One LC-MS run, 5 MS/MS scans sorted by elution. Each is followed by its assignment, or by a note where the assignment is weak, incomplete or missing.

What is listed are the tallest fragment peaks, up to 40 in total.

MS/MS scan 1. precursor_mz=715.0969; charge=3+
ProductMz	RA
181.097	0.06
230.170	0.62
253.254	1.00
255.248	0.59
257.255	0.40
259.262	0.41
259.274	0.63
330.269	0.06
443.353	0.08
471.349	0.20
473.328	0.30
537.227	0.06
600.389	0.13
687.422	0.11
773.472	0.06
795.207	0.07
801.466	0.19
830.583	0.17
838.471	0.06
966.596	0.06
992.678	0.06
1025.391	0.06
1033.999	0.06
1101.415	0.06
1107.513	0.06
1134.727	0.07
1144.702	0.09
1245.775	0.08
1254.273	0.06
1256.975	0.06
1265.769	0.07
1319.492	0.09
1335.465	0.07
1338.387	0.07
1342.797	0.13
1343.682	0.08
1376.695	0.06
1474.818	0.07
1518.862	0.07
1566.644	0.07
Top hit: K[TMT6plex]IESNPTAAGDK[TMT6plex]PK[TMT6plex]
Conf.: 0.90
Other contenders: none found
Modifications: a TMT 6/10/11-plex tag on K1, a TMT 6/10/11-plex tag on K12 and a TMT 6/10/11-plex tag on K14; Calculated mass: 2142.2617 Da; Precursor error: +3.3 ppm; From protein: Peptidyl-prolyl cis-trans isomerase (MGAL_10B022338, A0A8B6C6Z2)
Identified fragments:
473.328	y2
830.583	y3
1144.702	y7
1342.797	y9
471.349	b2
600.389	b3
687.422	b4
801.466	b5
330.269	a1
443.353	a2
773.472	a5
230.170	cleaved tag

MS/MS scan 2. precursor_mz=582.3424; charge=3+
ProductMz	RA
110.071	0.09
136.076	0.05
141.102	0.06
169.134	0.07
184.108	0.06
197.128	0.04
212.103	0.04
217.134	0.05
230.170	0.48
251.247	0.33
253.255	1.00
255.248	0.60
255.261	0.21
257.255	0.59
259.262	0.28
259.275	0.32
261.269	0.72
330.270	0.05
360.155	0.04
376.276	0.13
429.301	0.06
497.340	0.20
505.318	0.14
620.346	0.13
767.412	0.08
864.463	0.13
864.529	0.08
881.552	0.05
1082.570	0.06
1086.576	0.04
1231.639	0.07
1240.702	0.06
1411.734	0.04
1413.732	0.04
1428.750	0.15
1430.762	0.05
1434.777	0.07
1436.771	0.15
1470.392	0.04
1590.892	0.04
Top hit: [TMT6plex]-KRPVGNPFDEK[TMT6plex]
Conf.: 0.85
Other contenders: K[TMT6plex]RPVGNPFDEK[TMT6plex], 0.10
Same sequence; the site is what is uncertain.
Modifications: a TMT 6/10/11-plex tag on the N-terminus and a TMT 6/10/11-plex tag on K11; Calculated mass: 1744.0037 Da; Precursor error: +0.9 ppm; From protein: Omega-crystallin (MGAL_10B023521, A0A8B6GKQ4)
Identified fragments (top candidate):
376.276	y1
505.318	y2
620.346	y3
767.412	y4
864.463	y5
1231.639	y9
881.552	b6
1240.702	b9
497.340	b2-17
864.529	b6-17
330.270	a1
230.170	cleaved tag

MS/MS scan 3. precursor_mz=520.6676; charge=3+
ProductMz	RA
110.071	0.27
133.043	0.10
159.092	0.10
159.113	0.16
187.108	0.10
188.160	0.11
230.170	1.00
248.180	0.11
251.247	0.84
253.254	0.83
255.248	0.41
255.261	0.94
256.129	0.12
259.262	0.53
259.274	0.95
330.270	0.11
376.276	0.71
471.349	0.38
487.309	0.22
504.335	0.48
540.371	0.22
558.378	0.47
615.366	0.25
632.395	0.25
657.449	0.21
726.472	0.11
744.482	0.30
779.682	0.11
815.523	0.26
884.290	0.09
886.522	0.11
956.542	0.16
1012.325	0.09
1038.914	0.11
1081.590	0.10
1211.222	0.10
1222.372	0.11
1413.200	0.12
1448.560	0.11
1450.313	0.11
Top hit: K[TMT6plex]ISVSALQQK[TMT6plex]
Conf.: 0.98
Other contenders: none found
Modifications: a TMT 6/10/11-plex tag on K1 and a TMT 6/10/11-plex tag on K10; Calculated mass: 1558.9812 Da; Precursor error: -0.2 ppm; From protein: Calponin-homology (CH) domain-containing protein (MGAL_10B092334B, A0A8B6CEG0)
Identified fragments:
376.276	y1
504.335	y2
632.395	y3
471.349	b2
558.378	b3
657.449	b4
744.482	b5
815.523	b6
487.309	y2-17
615.366	y3-17
886.522	y6-17
540.371	b3-18
726.472	b5-18
330.270	a1
230.170	cleaved tag

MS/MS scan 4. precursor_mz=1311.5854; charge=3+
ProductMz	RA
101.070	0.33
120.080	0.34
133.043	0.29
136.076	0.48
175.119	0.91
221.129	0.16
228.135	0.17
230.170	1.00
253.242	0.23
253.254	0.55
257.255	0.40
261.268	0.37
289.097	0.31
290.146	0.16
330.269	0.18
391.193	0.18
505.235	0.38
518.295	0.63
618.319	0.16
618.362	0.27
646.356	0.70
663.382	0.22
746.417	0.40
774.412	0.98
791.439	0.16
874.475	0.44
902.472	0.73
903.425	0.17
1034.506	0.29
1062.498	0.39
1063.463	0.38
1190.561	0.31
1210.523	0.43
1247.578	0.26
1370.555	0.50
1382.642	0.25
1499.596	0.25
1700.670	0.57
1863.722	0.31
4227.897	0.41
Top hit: K[TMT6plex]C[Carbamidomethyl]QQQC[Carbamidomethyl]QGYTFLGLQYSNEC[Carbamidomethyl]FC[Carbamidomethyl]GNNLNTDR
Conf.: 0.99
Other contenders: none found
Modifications: a TMT 6/10/11-plex tag on K1, carbamidomethylation on C2, carbamidomethylation on C6, carbamidomethylation on C20 and carbamidomethylation on C22; Calculated mass: 3931.7338 Da; Precursor error: +0.2 ppm
Identified fragments:
175.119	y1
290.146	y2
391.193	y3
505.235	y4
618.319	y5
903.425	y8
1063.463	y9
1210.523	y10
1370.555	y11
1499.596	y12
1700.670	y14
1863.722	y15
518.295	b2
646.356	b3
774.412	b4
902.472	b5
1062.498	b6
1190.561	b7
1247.578	b8
330.269	a1
618.362	a3
746.417	a4
874.475	a5
1034.506	a6
228.135	int(NL)
289.097	int(C[Carbamidomethyl]Q)
101.070	immonium Q
120.080	immonium F
133.043	immonium C(cam)
136.076	immonium Y
230.170	cleaved tag

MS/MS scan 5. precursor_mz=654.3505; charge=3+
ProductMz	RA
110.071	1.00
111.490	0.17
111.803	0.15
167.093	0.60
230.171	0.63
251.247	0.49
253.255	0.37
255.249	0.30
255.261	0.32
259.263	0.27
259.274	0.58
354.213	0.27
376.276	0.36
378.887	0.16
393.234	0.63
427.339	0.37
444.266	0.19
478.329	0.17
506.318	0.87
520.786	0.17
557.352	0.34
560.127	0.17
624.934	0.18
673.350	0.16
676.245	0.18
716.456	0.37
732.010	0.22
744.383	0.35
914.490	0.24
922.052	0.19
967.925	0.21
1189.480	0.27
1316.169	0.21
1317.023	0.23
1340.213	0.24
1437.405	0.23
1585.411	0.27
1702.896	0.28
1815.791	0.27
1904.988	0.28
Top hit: [TMT6plex]-YIPLTDN[Deamidated]GIAMGNPVR
Conf.: 0.80
Other contenders: anything else, 0.20
Identified fragments:
673.350	y6
744.383	y7
914.490	y9
393.234	b1
506.318	b2
716.456	b4
354.213	y3-17
478.329	a2
230.171	cleaved tag

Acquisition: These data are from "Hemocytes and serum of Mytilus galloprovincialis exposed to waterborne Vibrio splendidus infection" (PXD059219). The sample was taken from Mytilus galloprovincialis. Experimental condition: run type: fraction series; material: hemocytes; tmt mix: 5 control and 5 Vibrio splendidus infected pools; fraction: high pH fraction 5. Peptides were produced with trypsin as the protease. What were the spectra measured on? LTQ Orbitrap Elite.